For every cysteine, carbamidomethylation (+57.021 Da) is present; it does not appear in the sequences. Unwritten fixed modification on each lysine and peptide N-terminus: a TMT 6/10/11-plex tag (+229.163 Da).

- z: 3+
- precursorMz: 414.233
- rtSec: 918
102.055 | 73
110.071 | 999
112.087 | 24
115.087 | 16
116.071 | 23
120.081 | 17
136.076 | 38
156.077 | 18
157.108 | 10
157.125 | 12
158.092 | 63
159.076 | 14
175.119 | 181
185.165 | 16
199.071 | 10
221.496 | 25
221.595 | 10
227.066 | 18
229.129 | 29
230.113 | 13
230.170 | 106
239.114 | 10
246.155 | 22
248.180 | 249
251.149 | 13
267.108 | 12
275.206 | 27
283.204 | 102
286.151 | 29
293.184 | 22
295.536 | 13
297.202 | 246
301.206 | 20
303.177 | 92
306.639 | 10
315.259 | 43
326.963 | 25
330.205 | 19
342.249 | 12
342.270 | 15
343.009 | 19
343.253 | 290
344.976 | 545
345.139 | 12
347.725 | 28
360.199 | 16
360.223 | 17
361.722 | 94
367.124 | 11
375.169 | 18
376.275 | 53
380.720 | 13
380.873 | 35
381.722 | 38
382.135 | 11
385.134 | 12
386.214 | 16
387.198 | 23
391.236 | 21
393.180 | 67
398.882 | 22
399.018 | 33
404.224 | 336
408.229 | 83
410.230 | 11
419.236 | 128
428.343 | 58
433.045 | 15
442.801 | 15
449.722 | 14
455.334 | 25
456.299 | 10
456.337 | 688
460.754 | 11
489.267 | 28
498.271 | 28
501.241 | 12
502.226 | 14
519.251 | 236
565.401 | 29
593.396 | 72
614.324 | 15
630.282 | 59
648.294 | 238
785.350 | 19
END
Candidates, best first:
- LLHEDTGAR (very strong)
Elemental formula: C50[13C]4H90N15[15N]O17
Calculated mass: 1239.6774 Da
Matched intensity: 73%
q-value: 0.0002
Measured neutral mass: 1239.677 Da
Stretches of unproven order: none
Annotation:
immonium H 110.07
b2 456.34
y4 404.22
b1 343.25
b3++ 297.20
y6 648.29
y5 519.25
y1 175.12
b5++ 419.24
cleaved tag 230.17
b4++ 361.72
y3 303.18
p-H2O+++ 408.23
immonium E 102.06
b3 593.40
y7++ 393.18
y1-NH3 158.09
y6-H2O 630.28
a2 428.34
a1 315.26
y2-NH3 229.13
a3 565.40
y3-NH3 286.15
b7-H2O++ 489.27
b7++ 498.27
immonium R-NH3 112.09
y4-NH3 387.20
y2 246.16
y7 785.35
y4-H2O 386.21
y5-NH3 502.23
y8++ 449.72
TG internal 159.08
TGA internal 230.11
LH internal 251.15
y5-H2O 501.24
HE internal 267.11
DTGA internal 345.14
b5-H2O++ 410.23
b6-H2O++ 460.75
HED internal 382.14
HE-CO internal 239.11
y1-H2O 157.11

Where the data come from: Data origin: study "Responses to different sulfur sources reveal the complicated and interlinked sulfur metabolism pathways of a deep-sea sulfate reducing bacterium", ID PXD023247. Material from Oceanidesulfovibrio marinus was analysed. The proteins underwent trypsin digestion. The spectra come from Q Exactive Plus, and fragmentation was by HCD.